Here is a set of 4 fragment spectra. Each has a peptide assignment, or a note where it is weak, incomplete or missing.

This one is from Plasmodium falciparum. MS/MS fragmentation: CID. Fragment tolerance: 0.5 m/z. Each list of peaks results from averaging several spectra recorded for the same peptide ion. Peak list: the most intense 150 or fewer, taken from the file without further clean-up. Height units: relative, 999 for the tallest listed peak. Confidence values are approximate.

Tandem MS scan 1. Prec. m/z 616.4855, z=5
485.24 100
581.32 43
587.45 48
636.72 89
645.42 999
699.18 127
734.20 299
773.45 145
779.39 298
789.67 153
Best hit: KEEDNKEENKQEVENNEEAAKDETTK (prob. 60%)
Marked peaks:
485.24 b4-NH3
779.39 y20+++
789.67 y14++

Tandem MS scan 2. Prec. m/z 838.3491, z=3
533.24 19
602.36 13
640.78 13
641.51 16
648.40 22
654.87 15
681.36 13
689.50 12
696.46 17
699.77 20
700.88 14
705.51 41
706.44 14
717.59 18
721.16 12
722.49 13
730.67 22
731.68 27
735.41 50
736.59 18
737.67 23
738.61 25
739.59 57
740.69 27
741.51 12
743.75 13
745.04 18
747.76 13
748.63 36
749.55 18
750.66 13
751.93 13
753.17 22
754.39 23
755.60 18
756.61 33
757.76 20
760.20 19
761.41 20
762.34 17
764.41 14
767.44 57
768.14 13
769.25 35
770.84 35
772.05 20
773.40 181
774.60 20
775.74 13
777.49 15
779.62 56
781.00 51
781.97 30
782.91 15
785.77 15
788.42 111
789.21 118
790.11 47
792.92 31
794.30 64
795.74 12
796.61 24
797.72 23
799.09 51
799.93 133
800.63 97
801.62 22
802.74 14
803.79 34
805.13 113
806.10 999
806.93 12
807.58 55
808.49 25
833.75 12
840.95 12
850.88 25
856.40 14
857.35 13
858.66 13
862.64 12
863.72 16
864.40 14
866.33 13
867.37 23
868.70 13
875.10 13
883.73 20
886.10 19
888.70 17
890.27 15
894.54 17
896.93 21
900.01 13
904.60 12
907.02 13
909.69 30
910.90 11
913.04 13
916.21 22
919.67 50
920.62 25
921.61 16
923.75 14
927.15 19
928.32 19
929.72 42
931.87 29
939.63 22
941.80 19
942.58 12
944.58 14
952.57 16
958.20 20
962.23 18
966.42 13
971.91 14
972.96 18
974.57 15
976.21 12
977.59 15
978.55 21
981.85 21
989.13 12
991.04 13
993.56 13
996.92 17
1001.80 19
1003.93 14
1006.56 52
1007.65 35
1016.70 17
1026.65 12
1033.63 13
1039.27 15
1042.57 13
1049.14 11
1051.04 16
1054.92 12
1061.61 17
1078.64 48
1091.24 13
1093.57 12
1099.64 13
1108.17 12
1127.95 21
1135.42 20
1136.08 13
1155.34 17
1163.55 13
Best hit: SVENKS[+79.9663]EKS[+79.9663]DNESIASDASDIK (prob. 55%); S[+79.9663]VENKSEKS[+79.9663]DNESIASDASDIK (prob. 35%); S[+79.9663]VENKS[+79.9663]EKSDNESIASDASDIK (prob. 10%)
These differ only in where the modification sits.
Marked peaks for the first candidate:
648.40 y6
705.51 b12-H3PO4++
735.41 y7
736.59 y7 13C
788.42 y8-H2O
805.13 b14-H3PO4++
806.10 precursor-H3PO4+++
1006.56 y10
1007.65 y10 13C
1078.64 b20-H3PO4++

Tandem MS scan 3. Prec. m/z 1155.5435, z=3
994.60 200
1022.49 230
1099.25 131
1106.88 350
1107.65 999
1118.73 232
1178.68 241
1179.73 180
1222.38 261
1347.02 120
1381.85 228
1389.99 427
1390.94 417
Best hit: LTAMATHS[+79.9663]ESNLSC[+57.0215]FAQEDIAIC[+57.0215]RPHLAIK (prob. 15%); LT[+79.9663]AMATHSESNLSC[+57.0215]FAQEDIAIC[+57.0215]RPHLAIK (prob. 10%); LTAMAT[+79.9663]HSESNLSC[+57.0215]FAQEDIAIC[+57.0215]RPHLAIK (prob. 10%); LTAMATHSES[+79.9663]NLSC[+57.0215]FAQEDIAIC[+57.0215]RPHLAIK (prob. 10%)
These differ only in where the modification sits.
Marked peaks for the first candidate:
994.60 y8
1022.49 b9
1106.88 b29+++
1107.65 y9
1178.68 y10 or y20++
1222.38 y21++
1389.99 y24-H3PO4++

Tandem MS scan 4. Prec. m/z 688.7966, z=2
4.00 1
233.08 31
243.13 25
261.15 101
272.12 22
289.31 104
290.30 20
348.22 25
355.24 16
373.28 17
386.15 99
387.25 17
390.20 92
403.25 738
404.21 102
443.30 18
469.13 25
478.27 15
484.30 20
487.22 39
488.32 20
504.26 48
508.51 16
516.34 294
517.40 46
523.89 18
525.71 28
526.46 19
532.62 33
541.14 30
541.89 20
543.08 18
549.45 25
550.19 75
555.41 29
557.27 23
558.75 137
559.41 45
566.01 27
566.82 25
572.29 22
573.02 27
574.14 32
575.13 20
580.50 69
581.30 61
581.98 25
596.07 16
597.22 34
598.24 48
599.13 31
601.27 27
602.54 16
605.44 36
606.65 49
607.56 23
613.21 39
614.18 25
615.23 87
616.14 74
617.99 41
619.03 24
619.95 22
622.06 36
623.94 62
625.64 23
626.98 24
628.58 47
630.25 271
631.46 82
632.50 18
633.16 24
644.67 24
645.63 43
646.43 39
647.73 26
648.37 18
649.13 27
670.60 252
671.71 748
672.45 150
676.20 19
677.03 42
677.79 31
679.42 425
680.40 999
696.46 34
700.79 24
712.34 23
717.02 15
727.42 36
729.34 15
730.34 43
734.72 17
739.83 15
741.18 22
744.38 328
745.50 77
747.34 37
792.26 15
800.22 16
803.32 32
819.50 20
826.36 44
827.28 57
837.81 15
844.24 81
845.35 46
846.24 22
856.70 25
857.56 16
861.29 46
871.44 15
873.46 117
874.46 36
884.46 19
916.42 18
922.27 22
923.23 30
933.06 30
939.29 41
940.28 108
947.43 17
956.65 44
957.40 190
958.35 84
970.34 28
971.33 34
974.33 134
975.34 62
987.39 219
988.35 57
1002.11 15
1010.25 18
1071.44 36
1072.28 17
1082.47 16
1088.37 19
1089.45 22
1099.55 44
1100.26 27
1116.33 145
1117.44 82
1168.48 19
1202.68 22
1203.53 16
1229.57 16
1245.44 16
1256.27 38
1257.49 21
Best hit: MEENENNINNR (prob. 99%)
Modifications: none | Monoisotopic mass: 1375.5786 Da | Matched intensity: 45% | Stretches of unproven order: M1-E2, N10-R11
Marked peaks:
233.08 a2
243.13 b2-H2O
261.15 b2
289.31 y2
386.15 y3-NH3
387.25 y3-NH3 13C
390.20 b3
403.25 y3
404.21 y3 13C
487.22 b4-NH3
504.26 b4
516.34 y4
517.40 y4 13C
558.75 y9++
615.23 b5-H2O
630.25 y5
633.16 b5
679.42 precursor-H2O++
727.42 y6-NH3
730.34 b6-NH3
744.38 y6
745.50 y6 13C
747.34 b6
844.24 b7-NH3
845.35 b7-NH3 13C
861.29 b7
873.46 y7
874.46 y7 13C
957.40 b8-NH3
958.35 b8-NH3 13C
974.33 b8
975.34 b8 13C
987.39 y8
988.35 y8 13C
1071.44 b9-NH3
1072.28 b9-NH3 13C
1099.55 y9-NH3